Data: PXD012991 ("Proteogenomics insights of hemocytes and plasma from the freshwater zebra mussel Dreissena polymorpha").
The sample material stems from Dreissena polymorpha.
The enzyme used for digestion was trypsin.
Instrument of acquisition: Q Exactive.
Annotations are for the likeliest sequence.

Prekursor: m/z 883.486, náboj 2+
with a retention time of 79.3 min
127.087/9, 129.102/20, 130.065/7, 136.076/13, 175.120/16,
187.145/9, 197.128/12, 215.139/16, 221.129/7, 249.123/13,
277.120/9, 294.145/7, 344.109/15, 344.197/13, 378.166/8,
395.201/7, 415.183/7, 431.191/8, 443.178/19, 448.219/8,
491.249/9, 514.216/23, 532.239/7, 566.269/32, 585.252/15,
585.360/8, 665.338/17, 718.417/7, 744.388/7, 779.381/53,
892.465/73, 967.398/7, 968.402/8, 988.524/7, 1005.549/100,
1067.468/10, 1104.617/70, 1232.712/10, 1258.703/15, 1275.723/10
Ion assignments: 175.120: y(1) +R | 395.201: y(3) +GY | 566.269: y(5) +GN | 665.338: y(6) +V | 779.381: y(7) +N | 892.465: y(8) +L | 1005.549: y(9) +I | 1104.617: y(10) +V | 1275.723: y(11) +K[Carbamyl] | 215.139: b(2) +IT | 491.249: b(4) +FE | 988.524: y(9)-NH3 | 1258.703: y(11)-NH3 | 197.128: b(2)-H2O | 344.197: b(3)-H2O | 744.388: b(6)-NH3 | 187.145: a(2) | 221.129: internal TF-CO | 249.123: internal TF | 277.120: internal FE | 378.166: internal TFE | 448.219: internal FEK[Carbamyl] | 136.076: Imm-Y
Best hit: ITFEK[Carbamyl]VILNVGNGYR 90%
Elemental formula: C80H128N22O23 | Calculated mass: 1764.9523 Da | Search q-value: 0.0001 | Observed mass: 1764.957 Da